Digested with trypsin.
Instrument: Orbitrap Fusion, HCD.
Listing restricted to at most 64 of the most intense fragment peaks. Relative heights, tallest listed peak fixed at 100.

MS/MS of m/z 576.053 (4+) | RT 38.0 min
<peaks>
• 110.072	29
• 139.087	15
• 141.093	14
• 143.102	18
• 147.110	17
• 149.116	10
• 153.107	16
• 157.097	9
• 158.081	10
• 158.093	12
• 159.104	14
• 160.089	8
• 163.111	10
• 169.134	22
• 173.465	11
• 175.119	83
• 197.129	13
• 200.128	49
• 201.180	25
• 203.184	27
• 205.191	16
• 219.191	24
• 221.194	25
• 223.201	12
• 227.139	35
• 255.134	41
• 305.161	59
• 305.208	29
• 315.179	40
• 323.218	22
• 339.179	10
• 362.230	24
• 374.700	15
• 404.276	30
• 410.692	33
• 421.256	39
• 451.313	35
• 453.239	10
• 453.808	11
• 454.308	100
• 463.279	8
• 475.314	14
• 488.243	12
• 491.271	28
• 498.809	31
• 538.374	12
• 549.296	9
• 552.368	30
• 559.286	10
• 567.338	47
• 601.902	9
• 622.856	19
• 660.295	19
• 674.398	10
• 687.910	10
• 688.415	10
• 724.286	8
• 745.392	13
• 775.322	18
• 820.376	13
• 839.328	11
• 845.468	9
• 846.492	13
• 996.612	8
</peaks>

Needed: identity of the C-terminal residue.
R, arginine.

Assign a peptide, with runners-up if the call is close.
#1 (+304.21)-VAK(+304.21)PVVEMDGDEM(+15.99)TR 95%
#2 (+304.21)-VAK(+304.21)PVVEM(+15.99)DGDEMTR 5%

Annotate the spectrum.
* 158.09 = y1-NH3
* 175.12 = y1
* 305.21 = whole tag
* 404.28 = b1
* 454.31 = b3^2
* 475.31 = b2
* 488.24 = y4-CH4SO
* 552.37 = b5^2
* 601.90 = b6^2
* 724.29 = y6

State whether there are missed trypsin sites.
There are none.

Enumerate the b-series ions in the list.
b1, b2, b3, b5 and b6.

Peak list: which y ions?
y1 and y6.